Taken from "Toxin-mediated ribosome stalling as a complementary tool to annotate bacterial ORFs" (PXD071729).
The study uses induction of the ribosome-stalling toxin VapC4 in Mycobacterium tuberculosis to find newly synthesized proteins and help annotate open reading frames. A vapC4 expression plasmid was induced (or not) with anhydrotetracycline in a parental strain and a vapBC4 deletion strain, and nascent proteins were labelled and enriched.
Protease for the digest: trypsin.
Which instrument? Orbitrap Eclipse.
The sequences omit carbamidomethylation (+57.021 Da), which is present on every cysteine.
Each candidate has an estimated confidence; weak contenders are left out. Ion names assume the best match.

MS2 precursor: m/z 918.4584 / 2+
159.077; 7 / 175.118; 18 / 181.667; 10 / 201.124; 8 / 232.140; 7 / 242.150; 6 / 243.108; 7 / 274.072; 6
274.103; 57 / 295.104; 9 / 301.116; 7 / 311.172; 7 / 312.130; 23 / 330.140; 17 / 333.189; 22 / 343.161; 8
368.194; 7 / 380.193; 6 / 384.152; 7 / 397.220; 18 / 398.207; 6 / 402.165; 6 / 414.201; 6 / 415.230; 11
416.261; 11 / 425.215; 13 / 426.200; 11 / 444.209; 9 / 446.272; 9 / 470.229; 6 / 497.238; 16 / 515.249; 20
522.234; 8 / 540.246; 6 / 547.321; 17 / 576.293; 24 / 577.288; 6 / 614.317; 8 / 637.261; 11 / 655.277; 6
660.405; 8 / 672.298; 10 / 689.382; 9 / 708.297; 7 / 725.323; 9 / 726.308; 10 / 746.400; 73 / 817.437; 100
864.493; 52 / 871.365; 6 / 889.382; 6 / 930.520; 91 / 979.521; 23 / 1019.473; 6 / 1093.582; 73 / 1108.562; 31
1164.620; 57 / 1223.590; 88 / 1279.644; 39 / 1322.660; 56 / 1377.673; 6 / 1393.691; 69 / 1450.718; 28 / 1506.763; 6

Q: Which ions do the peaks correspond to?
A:
ion	m/z
y1+ +R	175.12
y4+ +GAL	416.26
y5+ +C	576.29
y6+ +L	689.38
y7+ +G	746.40
y8+ +A	817.44
y9+ +L	930.52
y10+ +Y	1093.58
y11+ +A	1164.62
y12+ +D	1279.64
y13+ +N	1393.69
y14+ +I	1506.76
b4+	243.11
b5+ +S	330.14
b8+ +IND	672.30
b11+ +AYL	1019.47
b5-H2O+	312.13
b6-H2O+	425.22
b7-NH3+	540.25
b8-NH3+	655.28
b9-H2O+	725.32
b9-NH3+	726.31
int(SI)	201.12
int(LAG)	242.15
int(NDA)	301.12
int(IND)	343.16
int(INDA)	414.20

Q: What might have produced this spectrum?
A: AGGGSINDAYLAGLCGALR, confident
Looks chimeric with: TGDLGAVDEDGFLTITGR, 2+, precursor 918.95. Ions: b2+ 159.08, y2+ 232.14, b3+ 274.10, y3+ 333.19, b5+ 444.21, y4+ 446.27, b6+ 515.25, y5+ 547.32, b7+ 614.32, y6+ 660.41, y8+ 864.49, y9+ 979.52, y10+ 1108.56, y11+ 1223.59, y12+ 1322.66, y14+ 1450.72